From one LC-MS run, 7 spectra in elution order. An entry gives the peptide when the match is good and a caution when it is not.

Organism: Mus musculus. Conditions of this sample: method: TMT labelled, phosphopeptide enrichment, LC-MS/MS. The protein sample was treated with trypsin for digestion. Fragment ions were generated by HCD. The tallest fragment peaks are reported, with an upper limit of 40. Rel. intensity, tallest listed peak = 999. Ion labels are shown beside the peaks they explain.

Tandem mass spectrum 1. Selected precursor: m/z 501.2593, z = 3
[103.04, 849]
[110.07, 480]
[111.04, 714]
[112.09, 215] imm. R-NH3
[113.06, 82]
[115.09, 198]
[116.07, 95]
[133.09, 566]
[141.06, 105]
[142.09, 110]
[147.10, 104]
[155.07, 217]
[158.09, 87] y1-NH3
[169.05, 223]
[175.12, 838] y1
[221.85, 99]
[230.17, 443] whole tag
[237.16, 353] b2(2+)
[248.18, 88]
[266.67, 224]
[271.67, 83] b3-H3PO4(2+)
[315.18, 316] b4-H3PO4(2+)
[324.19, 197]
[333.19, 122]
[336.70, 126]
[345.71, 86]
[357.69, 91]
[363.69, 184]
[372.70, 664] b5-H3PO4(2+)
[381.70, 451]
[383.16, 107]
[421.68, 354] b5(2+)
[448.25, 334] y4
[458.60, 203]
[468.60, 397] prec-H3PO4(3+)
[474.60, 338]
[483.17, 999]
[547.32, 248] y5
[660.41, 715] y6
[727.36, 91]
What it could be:
1. [TMT6plex]-SRS[Phospho]SDIVSSVR - 65%
2. [TMT6plex]-SRSS[Phospho]DIVSSVR - 25%
3. [TMT6plex]-S[Phospho]RSSDIVSSVR - 10%
Positional isomers that this scan does not fully resolve.

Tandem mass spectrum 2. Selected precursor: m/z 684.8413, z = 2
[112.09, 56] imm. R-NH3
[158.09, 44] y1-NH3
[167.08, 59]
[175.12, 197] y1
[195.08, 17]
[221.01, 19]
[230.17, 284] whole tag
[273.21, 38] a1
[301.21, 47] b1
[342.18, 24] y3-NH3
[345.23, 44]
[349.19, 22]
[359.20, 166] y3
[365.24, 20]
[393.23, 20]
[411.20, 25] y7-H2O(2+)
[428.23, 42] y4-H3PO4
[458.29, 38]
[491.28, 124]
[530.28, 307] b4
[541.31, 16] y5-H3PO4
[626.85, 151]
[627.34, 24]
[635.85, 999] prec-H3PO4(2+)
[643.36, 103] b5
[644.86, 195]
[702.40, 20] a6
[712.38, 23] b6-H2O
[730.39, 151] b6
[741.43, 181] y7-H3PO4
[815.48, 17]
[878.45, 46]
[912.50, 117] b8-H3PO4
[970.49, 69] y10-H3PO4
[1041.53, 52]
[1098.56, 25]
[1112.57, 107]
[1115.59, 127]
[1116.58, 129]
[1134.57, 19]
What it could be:
1. [TMT6plex]-AGGDLSLS[Phospho]PSR - 99%
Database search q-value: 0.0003 | Residues whose order the peaks leave open: G2-D4, L7-S8, P9-S10

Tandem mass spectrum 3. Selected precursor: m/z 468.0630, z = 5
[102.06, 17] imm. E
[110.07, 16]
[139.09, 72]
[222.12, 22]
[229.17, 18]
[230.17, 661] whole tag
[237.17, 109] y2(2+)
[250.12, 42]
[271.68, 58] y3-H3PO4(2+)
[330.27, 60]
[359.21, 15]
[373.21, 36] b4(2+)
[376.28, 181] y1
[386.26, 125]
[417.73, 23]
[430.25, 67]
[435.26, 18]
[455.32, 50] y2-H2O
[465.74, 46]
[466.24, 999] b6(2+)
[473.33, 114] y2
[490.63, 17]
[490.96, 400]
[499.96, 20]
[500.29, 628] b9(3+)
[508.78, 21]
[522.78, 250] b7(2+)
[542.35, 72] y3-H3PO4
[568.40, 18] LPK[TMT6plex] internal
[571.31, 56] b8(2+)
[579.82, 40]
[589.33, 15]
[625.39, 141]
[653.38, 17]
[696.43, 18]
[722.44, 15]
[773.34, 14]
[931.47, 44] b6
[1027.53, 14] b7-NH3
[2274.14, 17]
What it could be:
1. [TMT6plex]-ERTEADLPK[TMT6plex]PTS[Phospho]PK[TMT6plex] - 98%
Residues whose order the peaks leave open: E1-E4, A5-D6, P10-S12

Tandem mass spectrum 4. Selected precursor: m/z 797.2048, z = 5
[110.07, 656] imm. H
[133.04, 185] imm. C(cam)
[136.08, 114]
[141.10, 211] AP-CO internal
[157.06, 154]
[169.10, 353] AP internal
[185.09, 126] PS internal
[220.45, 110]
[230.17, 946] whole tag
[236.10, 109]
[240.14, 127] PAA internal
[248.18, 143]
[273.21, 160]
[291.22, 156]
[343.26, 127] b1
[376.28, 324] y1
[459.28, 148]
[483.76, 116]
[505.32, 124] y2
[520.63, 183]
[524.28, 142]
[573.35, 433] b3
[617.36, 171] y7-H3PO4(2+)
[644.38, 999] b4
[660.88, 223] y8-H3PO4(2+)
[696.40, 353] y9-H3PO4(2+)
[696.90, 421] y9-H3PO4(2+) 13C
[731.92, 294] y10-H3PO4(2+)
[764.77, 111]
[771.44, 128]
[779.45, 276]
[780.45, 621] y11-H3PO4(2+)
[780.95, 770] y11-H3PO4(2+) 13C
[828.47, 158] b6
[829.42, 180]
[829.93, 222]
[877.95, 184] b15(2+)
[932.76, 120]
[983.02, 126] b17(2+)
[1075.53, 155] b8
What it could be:
1. [TMT6plex]-LTEAPSC[Carbamidomethyl]SVSISHVGPIADSSPAASS[Phospho]SK[TMT6plex]SQEK[TMT6plex] - 30%
2. [TMT6plex]-LTEAPSC[Carbamidomethyl]SVSISHVGPIADSSPAASSS[Phospho]K[TMT6plex]SQEK[TMT6plex] - 25%
3. [TMT6plex]-LTEAPSC[Carbamidomethyl]SVSISHVGPIADSSPAASSSK[TMT6plex]S[Phospho]QEK[TMT6plex] - 20%
4. [TMT6plex]-LTEAPSC[Carbamidomethyl]SVSISHVGPIADSSPAAS[Phospho]SSK[TMT6plex]SQEK[TMT6plex] - 15%
Positional isomers that this scan does not fully resolve.

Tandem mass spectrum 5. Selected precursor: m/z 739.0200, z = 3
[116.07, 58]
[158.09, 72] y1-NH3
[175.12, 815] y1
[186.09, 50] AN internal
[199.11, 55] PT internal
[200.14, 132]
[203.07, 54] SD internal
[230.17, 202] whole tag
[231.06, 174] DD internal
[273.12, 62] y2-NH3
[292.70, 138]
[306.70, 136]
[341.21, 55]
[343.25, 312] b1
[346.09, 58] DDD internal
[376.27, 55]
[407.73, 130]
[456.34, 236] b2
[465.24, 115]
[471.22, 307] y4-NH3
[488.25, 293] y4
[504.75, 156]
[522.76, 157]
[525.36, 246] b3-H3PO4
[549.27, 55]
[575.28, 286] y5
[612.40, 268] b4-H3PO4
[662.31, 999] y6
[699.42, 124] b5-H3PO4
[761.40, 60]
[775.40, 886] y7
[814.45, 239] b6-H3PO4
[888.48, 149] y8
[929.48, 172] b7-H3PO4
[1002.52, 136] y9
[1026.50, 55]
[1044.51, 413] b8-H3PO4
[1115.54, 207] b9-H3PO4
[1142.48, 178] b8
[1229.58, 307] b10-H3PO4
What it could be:
1. [TMT6plex]-LLS[Phospho]SSDDDANILSSPTDR - 75%
2. [TMT6plex]-LLSS[Phospho]SDDDANILSSPTDR - 15%
Positional isomers that this scan does not fully resolve.

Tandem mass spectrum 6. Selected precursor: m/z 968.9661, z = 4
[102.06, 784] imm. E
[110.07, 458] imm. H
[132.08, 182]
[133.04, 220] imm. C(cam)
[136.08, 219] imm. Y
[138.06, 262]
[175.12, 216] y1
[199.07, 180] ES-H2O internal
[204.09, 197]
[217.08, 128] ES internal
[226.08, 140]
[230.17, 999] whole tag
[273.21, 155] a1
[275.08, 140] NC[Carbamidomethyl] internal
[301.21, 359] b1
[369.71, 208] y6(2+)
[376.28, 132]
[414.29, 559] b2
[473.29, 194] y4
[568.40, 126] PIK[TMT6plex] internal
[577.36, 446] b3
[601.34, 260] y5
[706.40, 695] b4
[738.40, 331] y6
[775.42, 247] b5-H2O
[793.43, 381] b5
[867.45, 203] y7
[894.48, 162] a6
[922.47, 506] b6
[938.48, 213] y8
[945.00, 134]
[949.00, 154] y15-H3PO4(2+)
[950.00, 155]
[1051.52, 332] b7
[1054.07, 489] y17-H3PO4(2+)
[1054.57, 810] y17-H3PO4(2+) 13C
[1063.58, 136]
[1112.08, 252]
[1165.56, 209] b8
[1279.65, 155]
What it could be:
1. [TMT6plex]-ALYESEENC[Carbamidomethyl]EVDPIK[TMT6plex]C[Carbamidomethyl]TAS[Phospho]SLAEHQANLR - 35%
2. [TMT6plex]-ALYESEENC[Carbamidomethyl]EVDPIK[TMT6plex]C[Carbamidomethyl]TASS[Phospho]LAEHQANLR - 35%
3. [TMT6plex]-ALYESEENC[Carbamidomethyl]EVDPIK[TMT6plex]C[Carbamidomethyl]T[Phospho]ASSLAEHQANLR - 25%
Positional isomers that this scan does not fully resolve.

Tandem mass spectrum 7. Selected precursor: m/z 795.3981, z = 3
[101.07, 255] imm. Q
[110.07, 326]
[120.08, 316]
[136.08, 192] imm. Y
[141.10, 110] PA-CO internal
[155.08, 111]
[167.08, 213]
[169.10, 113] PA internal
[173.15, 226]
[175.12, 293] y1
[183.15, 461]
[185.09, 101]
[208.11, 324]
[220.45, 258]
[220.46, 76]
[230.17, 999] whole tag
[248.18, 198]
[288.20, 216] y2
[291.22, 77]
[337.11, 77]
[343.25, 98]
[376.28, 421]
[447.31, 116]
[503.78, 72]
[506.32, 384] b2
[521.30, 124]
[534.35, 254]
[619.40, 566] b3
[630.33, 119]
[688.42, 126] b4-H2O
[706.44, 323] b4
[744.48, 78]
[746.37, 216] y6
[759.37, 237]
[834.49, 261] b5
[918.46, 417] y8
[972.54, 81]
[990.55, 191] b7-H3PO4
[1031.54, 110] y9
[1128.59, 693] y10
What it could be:
1. [TMT6plex]-YLLSQSS[Phospho]PAPLTAAEEELR - 65%
2. [TMT6plex]-YLLSQS[Phospho]SPAPLTAAEEELR - 25%
Positional isomers that this scan does not fully resolve.